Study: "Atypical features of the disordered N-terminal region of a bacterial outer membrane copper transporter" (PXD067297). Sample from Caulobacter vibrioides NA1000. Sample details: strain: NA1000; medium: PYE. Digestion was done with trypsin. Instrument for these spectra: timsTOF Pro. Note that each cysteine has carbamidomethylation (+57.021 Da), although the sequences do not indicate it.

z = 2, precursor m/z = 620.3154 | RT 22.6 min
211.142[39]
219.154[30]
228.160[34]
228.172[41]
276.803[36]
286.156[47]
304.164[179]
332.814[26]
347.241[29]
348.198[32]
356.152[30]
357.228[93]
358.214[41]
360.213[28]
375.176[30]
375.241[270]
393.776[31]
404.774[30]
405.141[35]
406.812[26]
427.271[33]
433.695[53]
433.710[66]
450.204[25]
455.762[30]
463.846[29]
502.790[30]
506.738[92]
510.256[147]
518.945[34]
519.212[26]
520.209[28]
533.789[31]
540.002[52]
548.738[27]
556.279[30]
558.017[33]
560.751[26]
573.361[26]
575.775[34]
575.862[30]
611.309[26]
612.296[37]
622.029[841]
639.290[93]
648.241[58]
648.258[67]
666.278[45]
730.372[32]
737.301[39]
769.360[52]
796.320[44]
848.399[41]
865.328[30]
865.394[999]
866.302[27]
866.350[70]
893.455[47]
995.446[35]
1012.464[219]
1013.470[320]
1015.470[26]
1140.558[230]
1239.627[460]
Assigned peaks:
- 510.256: y4
- 639.290: y5
- 865.394: y7
- 1012.464: y8
- 506.738: y8^2
- 1140.558: y9
- 228.172: b2
- 375.241: b3
- 730.372: b6
- 893.455: b7
- 995.446: y8-17
- 211.142: b2-17
- 357.228: b3-18
- 358.214: b3-17
- 347.241: a3
- 611.309: p-18^2
- 1239.627: p
- 519.212: PEEY internal
Proposed peptide: VKFPEEYQ(+0.98)AK
Reliability: highly likely
Chemical formula: C58H86N12O18; Calculated mass: 1238.6183 Da; Mass error: -1.7 ppm; Backbone bonds with an ion: 6 of 9; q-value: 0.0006; Protein: Trigger factor (tig, B8GX17); Residues: 223-232; Species: Caulobacter vibrioides; Neutral mass: 1238.616 Da